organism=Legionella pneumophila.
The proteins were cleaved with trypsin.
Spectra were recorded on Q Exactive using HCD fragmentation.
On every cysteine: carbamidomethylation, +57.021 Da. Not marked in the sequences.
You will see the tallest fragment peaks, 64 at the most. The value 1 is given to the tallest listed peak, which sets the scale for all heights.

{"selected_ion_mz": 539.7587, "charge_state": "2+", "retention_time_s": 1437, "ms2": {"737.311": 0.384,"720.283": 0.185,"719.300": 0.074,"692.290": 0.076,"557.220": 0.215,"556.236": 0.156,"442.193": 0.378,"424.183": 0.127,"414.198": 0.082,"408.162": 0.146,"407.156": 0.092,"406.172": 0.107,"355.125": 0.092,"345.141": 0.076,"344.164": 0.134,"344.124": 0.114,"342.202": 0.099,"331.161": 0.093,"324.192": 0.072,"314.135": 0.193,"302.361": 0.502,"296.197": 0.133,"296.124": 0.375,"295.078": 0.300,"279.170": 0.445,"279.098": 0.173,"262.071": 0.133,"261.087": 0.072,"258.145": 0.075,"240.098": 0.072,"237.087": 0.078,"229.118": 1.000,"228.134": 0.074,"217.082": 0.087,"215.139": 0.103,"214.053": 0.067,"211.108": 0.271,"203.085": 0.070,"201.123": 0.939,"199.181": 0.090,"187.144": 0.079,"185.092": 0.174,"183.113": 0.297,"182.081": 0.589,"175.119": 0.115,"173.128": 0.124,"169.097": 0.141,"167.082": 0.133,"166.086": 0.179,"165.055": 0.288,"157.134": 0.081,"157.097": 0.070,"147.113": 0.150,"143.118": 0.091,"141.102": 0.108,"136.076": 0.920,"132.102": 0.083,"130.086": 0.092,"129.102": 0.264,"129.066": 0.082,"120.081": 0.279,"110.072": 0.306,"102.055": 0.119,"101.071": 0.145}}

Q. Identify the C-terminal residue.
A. Tyrosine [Y].

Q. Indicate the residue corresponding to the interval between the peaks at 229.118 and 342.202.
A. gap=113.084; residue=leucine or isoleucine (L/I); residue mass=113.084

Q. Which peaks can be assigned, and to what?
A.
101.071  immonium Q
102.055  a1
136.076  immonium Y
157.097  internal PS-CO
167.082  internal PS-H2O
182.081  y1
185.092  internal PS
201.123  a2
211.108  b2-H2O
217.082  internal SE
229.118  b2
279.098  y2-NH3
296.124  y2
314.135  internal PSE
324.192  b3-H2O
342.202  b3
345.141  internal SEQ
406.172  y3-H2O
407.156  y3-NH3
424.183  y3
442.193  internal PSEQ
556.236  internal PSEQN
719.300  y6-H2O
720.283  y6-NH3
737.311  y6

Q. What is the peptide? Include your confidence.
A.
  EVIPSEQNY (confident)

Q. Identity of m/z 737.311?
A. m/z: 737.311 | Ion: y6 | Description: the last 6 residues (PSEQNY), charge 1+